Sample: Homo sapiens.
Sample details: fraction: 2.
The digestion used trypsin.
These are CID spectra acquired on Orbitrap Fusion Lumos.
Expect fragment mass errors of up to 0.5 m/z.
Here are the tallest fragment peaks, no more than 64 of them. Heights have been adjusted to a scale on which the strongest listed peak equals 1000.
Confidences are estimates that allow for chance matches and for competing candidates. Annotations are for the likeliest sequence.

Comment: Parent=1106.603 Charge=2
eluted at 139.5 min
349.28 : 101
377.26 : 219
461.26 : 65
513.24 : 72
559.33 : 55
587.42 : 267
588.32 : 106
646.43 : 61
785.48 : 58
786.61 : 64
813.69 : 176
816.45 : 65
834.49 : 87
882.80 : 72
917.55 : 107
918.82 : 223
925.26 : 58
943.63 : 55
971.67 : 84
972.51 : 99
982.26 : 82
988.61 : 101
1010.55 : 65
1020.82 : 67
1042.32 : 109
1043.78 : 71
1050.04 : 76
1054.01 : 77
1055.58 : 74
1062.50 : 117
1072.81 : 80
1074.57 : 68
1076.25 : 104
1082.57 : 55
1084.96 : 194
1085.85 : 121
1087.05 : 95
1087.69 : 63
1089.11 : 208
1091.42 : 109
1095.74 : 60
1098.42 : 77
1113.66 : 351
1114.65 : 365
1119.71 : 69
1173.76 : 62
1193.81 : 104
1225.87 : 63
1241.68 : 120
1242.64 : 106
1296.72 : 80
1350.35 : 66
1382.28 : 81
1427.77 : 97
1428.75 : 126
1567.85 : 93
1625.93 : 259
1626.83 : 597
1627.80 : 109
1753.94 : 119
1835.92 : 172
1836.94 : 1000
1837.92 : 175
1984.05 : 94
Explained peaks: 646.43 [y6], 816.45 [y8], 917.55 [y9], 1113.66 [y11], 1241.68 [y12], 1427.77 [y13], 1625.93 [y15], 813.69 [y15²⁺], 1835.92 [y17], 918.82 [y17²⁺], 377.26 [b1], 587.42 [b3], 785.48 [b5], 971.67 [b6], 1095.74 [y11-H2O], 1082.57 [b7-NH3], 349.28 [a1], 559.33 [a3], 943.63 [a6], 588.32 [b3 isotope], 1242.64 [y12 isotope]
Top hit: (tmt)-FPLPTWQPVTAVGEGLDR - probable
PTMs: a TMT 6/10/11-plex tag on the N-terminus
Elemental formula: C100[13C]4H159N24[15N]O28
Calculated mass: 2211.1891 Da
Explained intensity: 33%
Species: Homo sapiens
Order not fixed by the main ion series: P2-L3, P4-T5, P8-V9, A11-V12, G13-R18